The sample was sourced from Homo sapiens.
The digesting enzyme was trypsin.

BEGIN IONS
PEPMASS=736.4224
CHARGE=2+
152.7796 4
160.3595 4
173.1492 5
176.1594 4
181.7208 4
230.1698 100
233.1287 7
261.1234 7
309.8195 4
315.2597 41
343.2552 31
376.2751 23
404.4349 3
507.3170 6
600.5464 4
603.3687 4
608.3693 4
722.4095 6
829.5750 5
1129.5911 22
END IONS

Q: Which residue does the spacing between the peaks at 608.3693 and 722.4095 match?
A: For a gap of 114.0402, the match is asparagine (N), with residue mass 114.0429.

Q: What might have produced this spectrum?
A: [TMT6plex]-LPYFNTMK[TMT6plex]
Posterior probability: 0.99
Other candidates: none close

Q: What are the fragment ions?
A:
230.1698 → whole tag
315.2597 → a1
343.2552 → b1
376.2751 → y1
1129.5911 → y7
261.1234 → int. PY
233.1287 → int. PY-CO
507.3170 → y2
722.4095 → y4
608.3693 → y3
603.3687 → b3

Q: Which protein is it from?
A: Cyclin-dependent kinase 12 (CDK12, Q9NYV4), residues 966 to 973; number of other genes with the same peptide: 1.